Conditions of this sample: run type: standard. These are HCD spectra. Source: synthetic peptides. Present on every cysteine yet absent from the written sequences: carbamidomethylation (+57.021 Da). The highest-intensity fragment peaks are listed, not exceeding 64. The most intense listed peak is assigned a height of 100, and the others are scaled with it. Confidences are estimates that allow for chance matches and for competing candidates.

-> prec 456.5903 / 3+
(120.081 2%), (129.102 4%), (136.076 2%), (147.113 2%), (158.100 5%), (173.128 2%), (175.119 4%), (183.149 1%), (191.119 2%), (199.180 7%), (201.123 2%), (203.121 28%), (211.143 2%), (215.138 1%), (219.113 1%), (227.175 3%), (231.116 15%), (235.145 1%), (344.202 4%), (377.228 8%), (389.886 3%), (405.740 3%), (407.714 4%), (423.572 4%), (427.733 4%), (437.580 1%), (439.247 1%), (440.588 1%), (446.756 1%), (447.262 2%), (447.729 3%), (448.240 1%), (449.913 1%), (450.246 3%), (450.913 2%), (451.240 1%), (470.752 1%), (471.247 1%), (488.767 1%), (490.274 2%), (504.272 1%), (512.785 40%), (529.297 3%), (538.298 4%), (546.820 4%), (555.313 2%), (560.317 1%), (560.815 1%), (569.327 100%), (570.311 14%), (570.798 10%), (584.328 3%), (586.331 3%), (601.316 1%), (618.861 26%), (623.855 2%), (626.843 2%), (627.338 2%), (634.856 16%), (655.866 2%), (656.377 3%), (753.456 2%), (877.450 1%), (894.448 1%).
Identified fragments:
* 175.119 = y1
* 427.733 = y8(2+)
* 512.785 = y10(2+)
* 569.327 = y11(2+)
* 618.861 = y12(2+)
* 231.116 = b2
* 344.202 = b3
* 894.448 = y9-NH3
* 447.729 = y9-NH3(2+)
* 504.272 = y10-NH3(2+)
* 560.317 = y11-H2O(2+)
* 560.815 = y11-NH3(2+)
* 203.121 = a2
* 450.913 = parent-NH3(3+)
* 199.180 = int(II-CO)
* 227.175 = int(II)
Peptide: MVIIGPRGPGSQR - high
Theoretical neutral mass: 1366.7503 Da | Cleavages seen: 5 of 12 | Observed mass: 1366.749 Da | Order not fixed by the main ion series: I4-G5, P6-Q12